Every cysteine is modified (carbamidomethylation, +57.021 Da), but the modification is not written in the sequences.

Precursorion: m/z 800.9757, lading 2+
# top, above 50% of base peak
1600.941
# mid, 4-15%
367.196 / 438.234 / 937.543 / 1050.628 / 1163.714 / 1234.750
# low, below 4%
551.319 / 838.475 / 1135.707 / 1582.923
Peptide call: GLTRPELAVLLAYGK (90%)
Elemental formula: C74H125N19O20; Calculated mass: 1599.9348 Da; From protein: NAD-specific glutamate dehydrogenase GdhZ (gdhZ, A0A0H3C571); Species: Caulobacter vibrioides; Order taken from the database: G1-A8, Y13-K15
What each peak is:
367.196  y3
438.234  y4
551.319  y5
838.475  b8
937.543  b9
1050.628  b10
1163.714  b11
1234.750  b12
1600.941  prec

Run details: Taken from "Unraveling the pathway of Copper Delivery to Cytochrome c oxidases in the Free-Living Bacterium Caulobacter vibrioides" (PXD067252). Sample source (organism): Caulobacter vibrioides NA1000. The sample: strain: NA1000; material: whole cells. The digesting enzyme was trypsin. These spectra were measured on timsTOF Pro.